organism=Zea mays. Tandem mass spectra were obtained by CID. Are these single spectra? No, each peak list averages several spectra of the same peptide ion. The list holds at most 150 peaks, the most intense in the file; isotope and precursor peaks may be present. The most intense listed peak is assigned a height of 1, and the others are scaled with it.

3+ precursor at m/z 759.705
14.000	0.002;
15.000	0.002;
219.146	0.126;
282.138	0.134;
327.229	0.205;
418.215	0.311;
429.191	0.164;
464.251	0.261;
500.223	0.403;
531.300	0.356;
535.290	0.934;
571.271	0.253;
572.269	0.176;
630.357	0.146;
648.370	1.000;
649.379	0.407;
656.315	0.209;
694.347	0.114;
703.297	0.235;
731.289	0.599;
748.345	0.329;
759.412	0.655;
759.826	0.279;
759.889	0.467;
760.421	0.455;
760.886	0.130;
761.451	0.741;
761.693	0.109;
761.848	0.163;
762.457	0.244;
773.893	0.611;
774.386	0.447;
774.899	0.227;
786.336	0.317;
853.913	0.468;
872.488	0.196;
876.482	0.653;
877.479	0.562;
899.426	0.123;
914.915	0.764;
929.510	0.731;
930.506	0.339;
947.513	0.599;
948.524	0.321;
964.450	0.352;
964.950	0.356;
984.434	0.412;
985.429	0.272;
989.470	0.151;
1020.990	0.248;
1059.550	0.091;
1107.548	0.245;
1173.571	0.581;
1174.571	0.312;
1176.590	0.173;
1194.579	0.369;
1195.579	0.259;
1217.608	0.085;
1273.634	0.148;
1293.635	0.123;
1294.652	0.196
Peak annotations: {"464.251": "y4+", "535.290": "y5+ +A", "648.370": "y6+ +I", "761.451": "y7+ +I", "876.482": "y8+ +D", "947.513": "y9+ +A", "1107.548": "y10+ +C(cam)", "1194.579": "y11+ +S", "1293.635": "y12+ +V", "773.893": "y15++ +PGV", "853.913": "y16++ +C(cam)", "989.470": "y19++ +EAA", "429.191": "b4+", "500.223": "b5+ +A", "571.271": "b6+ +A", "731.289": "b7+ +C(cam)", "984.434": "b10+ +PGV", "929.510": "y9-H2O+", "1176.590": "y11-H2O+", "282.138": "b3-H2O+", "703.297": "a7+", "572.269": "b6+ M+1", "649.379": "y6+ M+1", "762.457": "y7+ M+1", "774.386": "y15++ M+1", "774.899": "y15++ M+2", "877.479": "y8+ M+1", "930.506": "y9-H2O+ M+1", "948.524": "y9+ M+1", "985.429": "b10+ M+1", "1195.579": "y11+ M+1"}
Possible sequences:
1. DALEAAC(cam)PGVVSC(cam)ADIIAFAAR (99%)
PTMs: carbamidomethylation on C7 and carbamidomethylation on C13
Molecular formula: C97H157N27O32S2
Calculated mass: 2276.0929 Da
Cleavages seen: 14 of 21
Protein match: Peroxidase 2 (PER2, Q9FEQ8)
Residues: 119-140
Taxon: Zea mays
Residues whose order the peaks leave open: D1-L3, P8-V10, F19-R22